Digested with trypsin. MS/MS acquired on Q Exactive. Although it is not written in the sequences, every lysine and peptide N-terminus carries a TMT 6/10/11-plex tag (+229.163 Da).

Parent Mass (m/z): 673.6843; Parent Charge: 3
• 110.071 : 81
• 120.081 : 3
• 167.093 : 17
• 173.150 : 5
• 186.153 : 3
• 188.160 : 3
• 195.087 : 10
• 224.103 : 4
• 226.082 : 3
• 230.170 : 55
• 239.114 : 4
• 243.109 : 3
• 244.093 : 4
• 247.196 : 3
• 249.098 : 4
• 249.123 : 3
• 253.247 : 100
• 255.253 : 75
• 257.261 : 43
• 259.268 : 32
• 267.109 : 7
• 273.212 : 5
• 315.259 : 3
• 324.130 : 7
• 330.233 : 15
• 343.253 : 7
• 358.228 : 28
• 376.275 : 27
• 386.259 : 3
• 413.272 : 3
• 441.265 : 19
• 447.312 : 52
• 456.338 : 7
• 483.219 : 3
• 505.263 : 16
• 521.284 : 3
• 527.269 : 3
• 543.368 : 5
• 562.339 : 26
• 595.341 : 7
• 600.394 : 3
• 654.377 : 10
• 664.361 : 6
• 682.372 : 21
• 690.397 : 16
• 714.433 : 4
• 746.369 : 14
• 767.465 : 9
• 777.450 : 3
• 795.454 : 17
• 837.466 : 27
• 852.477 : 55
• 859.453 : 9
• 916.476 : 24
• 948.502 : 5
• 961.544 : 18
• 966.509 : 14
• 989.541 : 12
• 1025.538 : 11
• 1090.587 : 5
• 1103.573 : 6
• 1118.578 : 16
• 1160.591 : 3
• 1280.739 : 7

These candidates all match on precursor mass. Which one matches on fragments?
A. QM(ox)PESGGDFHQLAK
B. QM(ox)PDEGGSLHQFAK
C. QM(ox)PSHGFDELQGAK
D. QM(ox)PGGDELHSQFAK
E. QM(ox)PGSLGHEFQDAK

E; QM(ox)PGSLGHEFQDAK. Count the b and y ions that match: 4 for A, 4 for B, 5 for C, 4 for D and 14 for E.

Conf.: 0.99
Interpreted peaks: {"110.07": "H immonium", "120.08": "F immonium", "230.17": "cleaved tag", "324.13": "internal GHE", "330.23": "a1", "358.23": "b1", "376.28": "y1", "441.27": "b2-CH4SO", "447.31": "y2", "505.26": "b2", "527.27": "b8^2", "562.34": "y3", "595.34": "b4-CH4SO", "682.37": "b5-CH4SO", "690.40": "y4", "746.37": "b5", "795.45": "b6-CH4SO", "837.47": "y5", "852.48": "b7-CH4SO", "859.45": "b6", "916.48": "b7", "948.50": "y6-H2O", "966.51": "y6", "989.54": "b8-CH4SO", "1103.57": "y7", "1118.58": "b9-CH4SO", "1160.59": "y8"}